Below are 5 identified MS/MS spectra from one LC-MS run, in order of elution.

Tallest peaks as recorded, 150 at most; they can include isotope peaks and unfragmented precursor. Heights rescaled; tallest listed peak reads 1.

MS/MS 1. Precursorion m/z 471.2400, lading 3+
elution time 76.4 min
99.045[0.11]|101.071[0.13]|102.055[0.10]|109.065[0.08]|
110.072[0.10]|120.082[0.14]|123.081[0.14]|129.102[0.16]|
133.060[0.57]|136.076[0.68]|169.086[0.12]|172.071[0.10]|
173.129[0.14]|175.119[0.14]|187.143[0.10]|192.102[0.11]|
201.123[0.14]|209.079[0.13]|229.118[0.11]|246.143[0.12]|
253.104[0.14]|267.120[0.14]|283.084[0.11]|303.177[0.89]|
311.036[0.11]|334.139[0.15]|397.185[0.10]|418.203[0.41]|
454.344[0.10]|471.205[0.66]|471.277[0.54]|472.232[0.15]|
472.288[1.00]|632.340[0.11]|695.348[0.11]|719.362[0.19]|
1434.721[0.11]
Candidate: YTSLVESTIDQR
Chance of being right: 90%
Close rivals: none
Mods: none | Theoretical neutral mass: 1410.6991 Da | Error: -0.6 ppm | Backbone bonds with an ion: 5 of 11 | Protein: ADP-ribosylation factor-like protein 2-binding protein (CHLRE_19g751247v5, A0A2K3CNH1) | Species: Chlamydomonas reinhardtii
Matched peaks:
immonium Q: 101.071
immonium E: 102.055
immonium Y: 136.076
internal-SL-CO: 173.129
y1: 175.119
internal-SL: 201.123
internal-VE: 229.118
y2: 303.177
b3-H2O: 334.139
y3: 418.203
y5: 632.340
y6: 719.362

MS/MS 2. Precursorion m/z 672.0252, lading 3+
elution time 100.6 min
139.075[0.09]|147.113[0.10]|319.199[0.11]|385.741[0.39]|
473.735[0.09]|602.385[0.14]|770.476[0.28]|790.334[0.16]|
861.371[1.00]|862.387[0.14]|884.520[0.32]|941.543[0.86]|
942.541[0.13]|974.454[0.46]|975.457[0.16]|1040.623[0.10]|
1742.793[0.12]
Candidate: STSHVDYAIVGGGPAGLLTAK
Chance of being right: 90%
Close rivals: none
Mods: none | Theoretical neutral mass: 2013.0531 Da | Error: +0.3 ppm | Backbone bonds with an ion: 9 of 20 | Protein: FAD-binding domain-containing protein (CHLRE_02g096250v5, A0A2K3E1Z1) | Species: Chlamydomonas reinhardtii
Matched peaks:
y1: 147.113
y3: 319.199
y8++: 385.741
y6: 602.385
y8: 770.476
b7: 790.334
b8: 861.371
y10: 884.520
y11: 941.543
y11 isotope: 942.541
b9: 974.454
b9 isotope: 975.457

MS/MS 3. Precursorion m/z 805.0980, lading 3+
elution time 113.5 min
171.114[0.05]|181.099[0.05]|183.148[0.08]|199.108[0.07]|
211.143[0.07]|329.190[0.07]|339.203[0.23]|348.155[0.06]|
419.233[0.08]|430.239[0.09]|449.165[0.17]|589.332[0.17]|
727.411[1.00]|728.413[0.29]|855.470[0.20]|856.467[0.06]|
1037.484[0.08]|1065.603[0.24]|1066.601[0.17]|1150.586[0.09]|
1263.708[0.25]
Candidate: DADFIKPSYIPTPIQPSITPGR
Chance of being right: 90%
Close rivals: none
Mods: none | Theoretical neutral mass: 2412.2689 Da | Error: +1.3 ppm | Backbone bonds with an ion: 8 of 21 | Protein: Uncharacterized protein (CHLRE_06g273550v5, A8HVK7) | Species: Chlamydomonas reinhardtii
Matched peaks:
internal-PT-CO: 171.114
internal-PT-H2O: 181.099
internal-IP-CO: 183.148
internal-PT: 199.108
internal-IP: 211.143
y3: 329.190
internal-PIQ: 339.203
internal-PSY: 348.155
y8-H2O++: 419.233
y4: 430.239
b4: 449.165
y7: 727.411
y7 isotope: 728.413
y8: 855.470
y8 isotope: 856.467
b9: 1037.484
y10: 1065.603
y10 isotope: 1066.601
b10: 1150.586
y12: 1263.708

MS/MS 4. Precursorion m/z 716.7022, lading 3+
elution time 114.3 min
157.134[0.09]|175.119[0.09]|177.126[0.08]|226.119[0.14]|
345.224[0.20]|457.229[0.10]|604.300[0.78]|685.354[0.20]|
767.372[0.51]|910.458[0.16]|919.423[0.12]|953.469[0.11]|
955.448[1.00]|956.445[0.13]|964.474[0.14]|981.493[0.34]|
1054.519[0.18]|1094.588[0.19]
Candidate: ALGNTLDPQALVSTYGSDAVR
Chance of being right: 90%
Close rivals: none
Mods: none | Theoretical neutral mass: 2147.0859 Da | Error: -0.5 ppm | Backbone bonds with an ion: 9 of 20 | Protein: methionine--tRNA ligase (CHLRE_12g487100v5, A0A2K3D2C1) | Species: Chlamydomonas reinhardtii
Matched peaks:
a2: 157.134
y1: 175.119
internal-PQ: 226.119
y3: 345.224
y6: 604.300
b7: 685.354
y7: 767.372
b9: 910.458
y9: 955.448
y9 isotope: 956.445
b10-NH3: 964.474
b10: 981.493
y10: 1054.519
b11: 1094.588

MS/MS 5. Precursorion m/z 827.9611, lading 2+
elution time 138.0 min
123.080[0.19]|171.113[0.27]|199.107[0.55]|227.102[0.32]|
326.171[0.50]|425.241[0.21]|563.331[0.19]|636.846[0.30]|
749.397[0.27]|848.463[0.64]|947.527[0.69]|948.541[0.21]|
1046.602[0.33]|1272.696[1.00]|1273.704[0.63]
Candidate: ALPTPEVVVADFAAVR
Chance of being right: 90%
Close rivals: none
Mods: none | Theoretical neutral mass: 1653.9090 Da | Error: -0.8 ppm | Backbone bonds with an ion: 6 of 15 | Protein: Uncharacterized protein (CHLRE_17g712300v5, A0A2K3CPR2) | Species: Chlamydomonas reinhardtii
Matched peaks:
internal-VA: 171.113
internal-PT: 199.107
internal-PE: 227.102
internal-PEV: 326.171
internal-PEVV: 425.241
y5: 563.331
y12++: 636.846
y7: 749.397
y8: 848.463
y9: 947.527
y10: 1046.602
y12: 1272.696
y12 isotope: 1273.704

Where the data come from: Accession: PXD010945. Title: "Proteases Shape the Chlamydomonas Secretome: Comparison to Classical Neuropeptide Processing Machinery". In terms of species, the sample is from Chlamydomonas reinhardtii. Conditions of this sample: material: soluble secretome of mating gametes; extract: SDS-PAGE gel slice, tryptic digest. enzyme=trypsin. These spectra were measured on Orbitrap Fusion.